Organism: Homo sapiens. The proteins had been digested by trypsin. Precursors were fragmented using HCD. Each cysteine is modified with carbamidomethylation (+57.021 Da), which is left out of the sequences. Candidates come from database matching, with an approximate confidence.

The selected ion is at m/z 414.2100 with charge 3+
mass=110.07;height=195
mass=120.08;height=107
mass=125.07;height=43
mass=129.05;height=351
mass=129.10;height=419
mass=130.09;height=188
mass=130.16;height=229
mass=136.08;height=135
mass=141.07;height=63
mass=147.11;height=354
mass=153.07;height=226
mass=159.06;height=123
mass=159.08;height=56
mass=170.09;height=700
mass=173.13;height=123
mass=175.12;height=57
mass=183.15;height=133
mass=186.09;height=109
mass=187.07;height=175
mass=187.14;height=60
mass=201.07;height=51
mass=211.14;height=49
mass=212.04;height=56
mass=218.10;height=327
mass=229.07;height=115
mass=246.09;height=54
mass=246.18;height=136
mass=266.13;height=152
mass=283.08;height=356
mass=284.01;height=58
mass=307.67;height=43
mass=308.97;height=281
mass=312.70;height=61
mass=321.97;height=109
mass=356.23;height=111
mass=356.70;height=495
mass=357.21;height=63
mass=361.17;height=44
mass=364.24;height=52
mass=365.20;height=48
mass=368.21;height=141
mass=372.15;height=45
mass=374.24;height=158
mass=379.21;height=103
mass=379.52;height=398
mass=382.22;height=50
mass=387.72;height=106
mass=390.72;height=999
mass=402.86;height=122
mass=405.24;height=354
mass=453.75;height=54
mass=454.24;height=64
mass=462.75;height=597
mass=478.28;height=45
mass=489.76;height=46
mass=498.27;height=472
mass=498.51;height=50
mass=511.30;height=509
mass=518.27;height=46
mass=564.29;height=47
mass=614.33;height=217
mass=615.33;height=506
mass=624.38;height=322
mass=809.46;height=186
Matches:
1. NMADGQLHQVK	secure, 99%
Calculated monoisotopic mass: 1239.6030 Da; Share of listed intensity explained: 41%; Bond coverage: 8 of 10; Neutral mass: 1239.608 Da
Annotation:
mz,ion
110.07,immonium H
129.10,y(1)-H2O
130.09,y(1)-NH3
147.11,y(1)
218.10,a(2)
229.07,b(2)-NH3
246.09,b(2)
246.18,y(2)
312.70,y(5)²⁺
356.23,y(3)-H2O
365.20,internal HQV
368.21,y(6)-NH3²⁺
372.15,internal ADGQ
374.24,y(3)
379.21,internal QLH
405.24,y(7)²⁺
453.75,y(8)-H2O²⁺
454.24,y(8)-NH3²⁺
462.75,y(8)²⁺
498.27,y(9)²⁺
511.30,y(4)
624.38,y(5)
809.46,y(7)